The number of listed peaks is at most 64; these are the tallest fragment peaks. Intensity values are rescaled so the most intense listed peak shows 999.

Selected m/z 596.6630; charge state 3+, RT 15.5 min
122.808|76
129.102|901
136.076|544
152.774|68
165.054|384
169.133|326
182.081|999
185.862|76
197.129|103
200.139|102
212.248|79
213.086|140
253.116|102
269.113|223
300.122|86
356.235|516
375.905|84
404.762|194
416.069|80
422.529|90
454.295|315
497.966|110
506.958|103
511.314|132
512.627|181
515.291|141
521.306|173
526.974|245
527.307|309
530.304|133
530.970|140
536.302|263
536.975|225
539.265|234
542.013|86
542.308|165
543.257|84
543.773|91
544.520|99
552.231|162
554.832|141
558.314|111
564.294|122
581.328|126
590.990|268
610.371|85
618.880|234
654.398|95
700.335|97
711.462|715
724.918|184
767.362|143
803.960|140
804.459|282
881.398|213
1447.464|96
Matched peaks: y1 182.081 | y2 253.116 | y5 552.231 | y7 767.362 | y8 881.398 | y10^2 539.265 | b6 711.462 | b6^2 356.235 | b7^2 404.762 | b8^2 454.295 | b9^2 511.314 | b10^2 554.832 | b11^2 618.880 | b13^2 724.918 | b15^2 803.960 | b11-17^2 610.371 | prec-17^3 590.990 | internal PV-28 169.133 | internal PV 197.129 | internal KA 200.139 | internal PD 213.086 | immonium Y 136.076
Best hit: NRIKAKPVNSKPDSAY - 0.99
Formula: C78H130N24O24 | Theoretical neutral mass: 1786.9690 Da | Intensity explained: 52% | Protein: Fatty acid CoA ligase Acsl3 (ACSL3, O95573) | Precursor neutral mass: 1786.967 Da

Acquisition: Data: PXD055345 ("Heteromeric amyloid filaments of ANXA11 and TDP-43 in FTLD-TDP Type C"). This one is from Homo sapiens. The sample: material: prefrontal cortex, sarkosyl-insoluble filament extract; clinical group: FTLD-TDP type C; extract: sarkosyl-insoluble, chymotrypsin digest; fraction: 4. Cleaved with chymotrypsin. MS2 spectra: HCD, acquired on Q Exactive Plus.